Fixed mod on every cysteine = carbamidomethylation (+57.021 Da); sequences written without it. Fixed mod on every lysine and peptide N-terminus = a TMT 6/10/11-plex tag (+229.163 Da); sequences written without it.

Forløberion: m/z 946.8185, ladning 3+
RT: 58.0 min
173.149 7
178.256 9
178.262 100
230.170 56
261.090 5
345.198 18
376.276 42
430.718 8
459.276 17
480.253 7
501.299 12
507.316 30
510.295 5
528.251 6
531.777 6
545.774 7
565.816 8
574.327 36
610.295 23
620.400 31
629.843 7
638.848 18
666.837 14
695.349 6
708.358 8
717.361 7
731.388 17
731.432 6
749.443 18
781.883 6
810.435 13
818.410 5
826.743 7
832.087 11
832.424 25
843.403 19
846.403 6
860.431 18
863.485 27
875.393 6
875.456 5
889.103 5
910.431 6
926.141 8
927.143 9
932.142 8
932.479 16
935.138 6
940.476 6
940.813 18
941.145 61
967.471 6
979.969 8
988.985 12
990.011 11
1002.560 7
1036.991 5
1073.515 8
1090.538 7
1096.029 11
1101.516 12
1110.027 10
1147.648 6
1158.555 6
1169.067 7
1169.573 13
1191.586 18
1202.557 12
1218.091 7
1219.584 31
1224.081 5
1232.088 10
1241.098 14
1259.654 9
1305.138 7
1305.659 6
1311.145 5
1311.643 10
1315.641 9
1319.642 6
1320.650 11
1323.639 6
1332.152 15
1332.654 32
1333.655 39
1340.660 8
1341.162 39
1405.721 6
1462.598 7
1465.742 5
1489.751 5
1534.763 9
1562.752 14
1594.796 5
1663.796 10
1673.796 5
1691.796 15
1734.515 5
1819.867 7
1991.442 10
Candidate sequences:
  DRTEEVMELTEEQRNELMK | 0.99
PTMs: only the fixed ones
Chemical formula: C112[13C]8H202N30[15N]2O42S2
Calculated mass: 2837.4305 Da
Mass error: +1.1 ppm
Bonds covered: 17 of 18
Precursor neutral mass: 2837.434 Da
Ion assignments: intact tag = 230.170, internal ME = 261.090, b1+ = 345.198, y1+ = 376.276, b5++ = 430.718, b6++ = 480.253, b2+ = 501.299, y2+ = 507.316, y6++ = 510.295, internal EQRN = 528.251, b7++ = 545.774, y7-NH3++ = 565.816, y7++ = 574.327, b8++ = 610.295, y3+ = 620.400, y8-H2O++ = 629.843, y8++ = 638.848, b9++ = 666.837, b10-H2O++ = 708.358, b10++ = 717.361, b4+ = 731.388, y4-H2O+ = 731.432, y4+ = 749.443, b11++ = 781.883, y11++ = 810.435, y18+++ = 832.087, y18+++ M+1 = 832.424, b5-NH3+ = 843.403, b12++ = 846.403, b5+ = 860.431, y5+ = 863.485, b13++ = 910.431, y13++ = 940.476, precursor-H2O+++ = 940.813, precursor-NH3+++ = 941.145, b14-NH3++ = 979.969, y14++ = 990.011, y6-NH3+ = 1002.560, b15-NH3++ = 1036.991, b7-NH3+ = 1073.515, b7+ = 1090.538, b16-NH3++ = 1101.516, b16++ = 1110.027, y7+ = 1147.648, y17++ = 1169.573, a8+ = 1191.586, b8-NH3+ = 1202.557, b8+ = 1219.584, b18++ = 1232.088, y8-NH3+ = 1259.654, b9-NH3+ = 1315.641, y9+ = 1405.721, y10-NH3+ = 1489.751, a11+ = 1534.763, b11+ = 1562.752, a12+ = 1663.796, b12-H2O+ = 1673.796, b12+ = 1691.796, b13+ = 1819.867

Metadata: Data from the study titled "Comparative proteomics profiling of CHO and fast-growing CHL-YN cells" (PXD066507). organism=Cricetulus griseus. Experimental condition: tmt channels: CHO-K1-IgG cells, CHL-YN-IgG cells, lung tissue (triplicates); fraction: 23. Protease: trypsin. Acquired on Orbitrap Fusion Lumos with HCD.